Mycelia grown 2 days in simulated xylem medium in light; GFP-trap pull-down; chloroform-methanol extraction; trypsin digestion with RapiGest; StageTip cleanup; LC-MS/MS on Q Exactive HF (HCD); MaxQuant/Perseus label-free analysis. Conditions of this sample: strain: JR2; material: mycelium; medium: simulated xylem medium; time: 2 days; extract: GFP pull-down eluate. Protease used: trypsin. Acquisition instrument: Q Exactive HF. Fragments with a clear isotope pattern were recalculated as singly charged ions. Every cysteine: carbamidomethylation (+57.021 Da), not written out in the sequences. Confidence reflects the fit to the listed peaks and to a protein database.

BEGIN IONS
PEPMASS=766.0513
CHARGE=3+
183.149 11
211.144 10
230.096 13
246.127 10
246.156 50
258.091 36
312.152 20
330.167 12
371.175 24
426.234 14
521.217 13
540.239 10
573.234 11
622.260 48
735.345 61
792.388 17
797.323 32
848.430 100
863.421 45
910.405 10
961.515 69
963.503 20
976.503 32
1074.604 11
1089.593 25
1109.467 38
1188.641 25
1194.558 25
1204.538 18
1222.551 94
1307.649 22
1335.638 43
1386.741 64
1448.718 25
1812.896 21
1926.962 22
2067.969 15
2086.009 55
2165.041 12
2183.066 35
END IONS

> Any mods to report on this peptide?
No.

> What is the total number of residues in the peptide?
It contains 20 residues.

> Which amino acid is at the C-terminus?
R (arginine).

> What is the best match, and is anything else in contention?
IPCISDSHPTNIILLTCDAR (0.99)

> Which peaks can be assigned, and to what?
y2 246.156
y4 521.217
y5 622.260
y6 735.345
y7 848.430
y8 961.515
y9 1074.604
y10 1188.641
y12 1386.741
y16 1812.896
y18 2086.009
y19 2183.066
b2 211.144
b3 371.175
b8 910.405
b11 1222.551
b12 1335.638
b13 1448.718
y19-H2O 2165.041
b11-H2O 1204.538
a2 183.149
a11 1194.558
a12 1307.649
internal PC-CO 230.096
internal PC 258.091
internal PTNI 426.234
internal PCISD 573.234

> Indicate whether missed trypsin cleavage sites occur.
Count: 0.

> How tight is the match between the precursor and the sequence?
m/z calculated: 766.0523. Resulting error: -1.3 ppm.

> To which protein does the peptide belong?
Phosphoenolpyruvate carboxykinase (ATP) (VDGE_07446, A0A444RQC2), residues 419 to 438; the same sequence is also encoded elsewhere (other genes: 1).

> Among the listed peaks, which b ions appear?
b2, b3, b8, b11, b12 and b13.